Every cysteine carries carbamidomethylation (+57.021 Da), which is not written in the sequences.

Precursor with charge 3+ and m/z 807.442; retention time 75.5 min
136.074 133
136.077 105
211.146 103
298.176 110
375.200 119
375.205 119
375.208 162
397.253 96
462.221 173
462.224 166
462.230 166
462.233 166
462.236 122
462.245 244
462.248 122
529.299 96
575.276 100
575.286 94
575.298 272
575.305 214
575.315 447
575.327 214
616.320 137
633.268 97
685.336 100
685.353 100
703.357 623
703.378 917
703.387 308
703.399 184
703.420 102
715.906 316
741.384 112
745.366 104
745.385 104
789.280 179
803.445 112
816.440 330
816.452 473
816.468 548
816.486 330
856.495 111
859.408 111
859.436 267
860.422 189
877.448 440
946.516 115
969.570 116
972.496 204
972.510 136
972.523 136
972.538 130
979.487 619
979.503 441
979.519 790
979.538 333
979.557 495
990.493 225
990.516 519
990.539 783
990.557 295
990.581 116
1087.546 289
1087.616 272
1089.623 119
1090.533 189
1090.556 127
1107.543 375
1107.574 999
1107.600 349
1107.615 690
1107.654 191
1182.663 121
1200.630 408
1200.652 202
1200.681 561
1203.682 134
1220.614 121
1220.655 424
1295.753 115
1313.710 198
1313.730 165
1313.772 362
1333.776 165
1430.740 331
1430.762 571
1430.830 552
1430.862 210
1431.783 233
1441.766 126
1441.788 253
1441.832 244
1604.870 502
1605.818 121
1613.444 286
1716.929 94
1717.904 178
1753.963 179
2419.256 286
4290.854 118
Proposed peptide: ITTVNSFNLPILQYLQLSAER
Match confidence: almost certain, 99%
Lower-ranked matches: none
Elemental formula: C110H178N28O33; Monoisotopic mass: 2419.3111 Da; Cleavages seen: 12 of 20; Precursor neutral mass: 2419.304 Da; Order taken from the database: I1-N5, F7-N8, P10-I11, A19-R21
Annotated peaks: y3 at 375.200; y4 at 462.230; y5 at 575.315; y6 at 703.378; y7 at 816.452; y8 at 979.519; y9 at 1107.574; y10 at 1220.655; y12++ at 715.906; y16++ at 946.516; b5 at 529.299; b6 at 616.320; b8 at 877.448; b9 at 990.516; b11 at 1200.652; b12 at 1313.730; b13 at 1441.788; b14 at 1604.870; y6-H2O at 685.353; y9-NH3 at 1090.556; b3-H2O at 298.176; b7-H2O at 745.385; b8-H2O at 859.436; b8-NH3 at 860.422; b9-H2O at 972.510; b11-H2O at 1182.663; b12-H2O at 1295.753; int SFNL at 462.233; immonium Y at 136.077

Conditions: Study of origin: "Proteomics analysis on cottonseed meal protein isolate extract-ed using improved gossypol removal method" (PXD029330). This one is from Gossypium hirsutum. Proteolysis was carried out with trypsin. Acquisition instrument: TripleTOF 6600.